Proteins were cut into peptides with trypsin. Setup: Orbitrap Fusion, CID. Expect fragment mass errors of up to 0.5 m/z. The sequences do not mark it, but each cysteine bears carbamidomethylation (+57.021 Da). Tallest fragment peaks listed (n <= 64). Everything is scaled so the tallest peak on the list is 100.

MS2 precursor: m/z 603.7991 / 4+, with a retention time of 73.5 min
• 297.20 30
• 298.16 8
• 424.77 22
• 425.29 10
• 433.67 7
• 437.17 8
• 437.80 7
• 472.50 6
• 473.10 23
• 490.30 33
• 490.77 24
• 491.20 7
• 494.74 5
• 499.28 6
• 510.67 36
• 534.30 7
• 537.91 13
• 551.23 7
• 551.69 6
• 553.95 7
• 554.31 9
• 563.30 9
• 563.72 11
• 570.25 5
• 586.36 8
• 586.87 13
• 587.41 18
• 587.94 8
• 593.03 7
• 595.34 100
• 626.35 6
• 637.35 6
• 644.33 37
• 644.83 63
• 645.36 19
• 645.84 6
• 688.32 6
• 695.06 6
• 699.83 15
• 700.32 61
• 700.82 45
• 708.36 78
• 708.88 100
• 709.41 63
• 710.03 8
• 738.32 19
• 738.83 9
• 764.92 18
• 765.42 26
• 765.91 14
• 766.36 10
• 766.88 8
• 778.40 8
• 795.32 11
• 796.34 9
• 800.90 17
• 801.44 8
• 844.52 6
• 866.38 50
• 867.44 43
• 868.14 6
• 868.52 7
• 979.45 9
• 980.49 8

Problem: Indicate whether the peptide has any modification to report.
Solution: No, there is none to report.

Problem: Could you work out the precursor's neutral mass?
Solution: M = (m/z − 1.00728) × 4 = 2411.167 Da.

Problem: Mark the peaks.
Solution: y13++ = 708.36; y20+++ = 700.32; b9-H2O = 866.38; y12++ = 644.33; y14+++ = 510.67; y4 = 490.30; b3-H2O = 297.20; y21+++ = 738.32; y14++ = 764.92; y5 = 587.41; y15++ = 800.90; y11++ or y17+++ = 586.87; b8-H2O = 795.32; b11-H2O++ = 554.31; b11++ or y16+++ = 563.30; b10-H2O = 979.45; b6-H2O = 637.35; y6 = 688.32; y9++ = 494.74

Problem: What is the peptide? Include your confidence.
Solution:
  EANPDKASALQDAIDGKTPDLDK (99%)

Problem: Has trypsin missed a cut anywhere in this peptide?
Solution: 2, on the C-terminal side of K6 and K17.